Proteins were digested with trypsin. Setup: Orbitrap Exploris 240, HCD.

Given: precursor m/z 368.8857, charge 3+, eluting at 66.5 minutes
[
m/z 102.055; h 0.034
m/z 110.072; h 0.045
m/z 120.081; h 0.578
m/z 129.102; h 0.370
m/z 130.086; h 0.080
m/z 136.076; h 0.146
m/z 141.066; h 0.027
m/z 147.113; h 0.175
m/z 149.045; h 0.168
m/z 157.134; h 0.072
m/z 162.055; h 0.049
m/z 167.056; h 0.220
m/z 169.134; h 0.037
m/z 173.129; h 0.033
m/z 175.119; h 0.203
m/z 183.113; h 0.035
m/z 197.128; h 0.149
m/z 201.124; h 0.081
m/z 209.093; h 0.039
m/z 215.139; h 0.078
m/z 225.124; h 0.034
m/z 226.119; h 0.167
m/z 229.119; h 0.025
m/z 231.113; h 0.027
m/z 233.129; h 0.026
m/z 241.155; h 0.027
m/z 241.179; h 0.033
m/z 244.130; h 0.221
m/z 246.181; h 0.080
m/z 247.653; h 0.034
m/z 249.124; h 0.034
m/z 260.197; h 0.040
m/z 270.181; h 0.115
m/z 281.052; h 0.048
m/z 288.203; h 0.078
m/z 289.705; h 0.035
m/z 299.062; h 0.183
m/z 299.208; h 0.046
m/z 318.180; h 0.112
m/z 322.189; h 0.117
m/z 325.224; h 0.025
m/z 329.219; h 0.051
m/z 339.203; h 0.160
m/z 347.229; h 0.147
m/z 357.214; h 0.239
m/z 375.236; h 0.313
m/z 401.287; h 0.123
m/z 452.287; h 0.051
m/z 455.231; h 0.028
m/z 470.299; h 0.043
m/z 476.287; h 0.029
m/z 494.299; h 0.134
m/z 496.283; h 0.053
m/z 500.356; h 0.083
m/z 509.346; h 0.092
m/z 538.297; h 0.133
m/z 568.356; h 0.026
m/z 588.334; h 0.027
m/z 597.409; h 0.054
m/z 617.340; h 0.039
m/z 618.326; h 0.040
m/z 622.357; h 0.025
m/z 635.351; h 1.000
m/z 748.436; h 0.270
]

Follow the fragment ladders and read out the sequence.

The precursor m/z of 368.8857 at charge 3+ translates to a neutral mass of 1103.635 Da.

y ions in order from the C-terminus, measured from water plus a proton (19.018):
y1 175.119: +156.101 = R
y2 288.203: +113.084 = L/I
y3 375.236: +87.033 = S
y4 538.297: +163.061 = Y
y5 635.351: +97.054 = P
y6 748.436: +113.085 = L/I
Taking the last y ion from MH+ leaves 356.21 = an unread stretch

In the b series, reading runs from the N-terminus and begins at a proton (1.007):
b2 229.119: +228.112 = possibly D + L/I, or E + V, or M + P
b3 357.214: +128.095 = K
b4 470.299: +113.085 = L/I

These steps get as far as (228.112 Da)KLPYSLR, leaving the gaps open. L stands for leucine or isoleucine, which have the same mass.

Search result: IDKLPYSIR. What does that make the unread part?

- ID: calculated 228.111, observed 228.112
Its calculated mass is 1103.634 Da, and the precursor gives 1103.635.

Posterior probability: 0.99
Fragment matches: 136.076 (imm. Y); 175.119 (y1); 201.124 (a2); 229.119 (b2); 244.130 (int(DK)); 288.203 (y2); 318.180 (y5^2); 329.219 (a3); 339.203 (b3-H2O); 357.214 (b3); 375.236 (y3); 452.287 (b4-H2O); 470.299 (b4); 496.283 (y8^2); 538.297 (y4); 617.340 (y5-H2O); 618.326 (y5-NH3); 635.351 (y5); 748.436 (y6)